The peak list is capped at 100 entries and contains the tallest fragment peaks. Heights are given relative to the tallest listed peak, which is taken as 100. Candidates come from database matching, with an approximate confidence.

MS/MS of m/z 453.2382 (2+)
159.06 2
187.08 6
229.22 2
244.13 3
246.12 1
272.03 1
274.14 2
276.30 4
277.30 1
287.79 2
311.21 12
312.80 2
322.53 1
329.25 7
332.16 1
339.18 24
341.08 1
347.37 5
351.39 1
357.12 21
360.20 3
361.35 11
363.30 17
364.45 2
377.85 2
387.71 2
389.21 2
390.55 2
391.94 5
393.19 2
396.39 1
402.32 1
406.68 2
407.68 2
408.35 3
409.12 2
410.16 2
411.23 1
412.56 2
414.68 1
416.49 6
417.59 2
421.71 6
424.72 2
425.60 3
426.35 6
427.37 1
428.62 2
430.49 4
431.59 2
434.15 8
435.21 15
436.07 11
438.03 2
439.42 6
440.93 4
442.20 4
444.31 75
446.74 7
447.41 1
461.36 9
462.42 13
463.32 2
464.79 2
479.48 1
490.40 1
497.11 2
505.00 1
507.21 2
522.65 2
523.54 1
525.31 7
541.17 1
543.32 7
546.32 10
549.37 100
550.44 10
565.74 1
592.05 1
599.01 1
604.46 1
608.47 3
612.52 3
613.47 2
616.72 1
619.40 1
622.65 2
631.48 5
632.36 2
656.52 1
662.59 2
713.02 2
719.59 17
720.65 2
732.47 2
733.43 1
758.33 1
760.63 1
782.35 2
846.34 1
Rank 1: ADGISVSTR
Confidence: 99%
Cleavages seen: 6 of 8; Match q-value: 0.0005; Source protein: Ig-like domain (Group 2) (SAMN02745229_02748, A0A1M5ZVN4); Observed mass: 904.462 Da; Order taken from the database: A1-D2, T8-R9
Annotated peaks: b2 at 187.08, b3 at 244.13, y2 at 276.30, a4 at 329.25, b4-18 at 339.18, b4 at 357.12, y3 at 363.30, y3+i at 364.45, b5-18 at 426.35, b5-18+i at 427.37, y4 at 462.42, y4+i at 463.32, b6-18 at 525.31, b6 at 543.32, y5 at 549.37, y5+i at 550.44, b7-18 at 612.52, y6 at 662.59, y7 at 719.59, y7+i at 720.65

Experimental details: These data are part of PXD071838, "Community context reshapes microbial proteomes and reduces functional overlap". The protease here was trypsin. Frag. method: CID. MS2 resolution: low (0.5 m/z tolerance).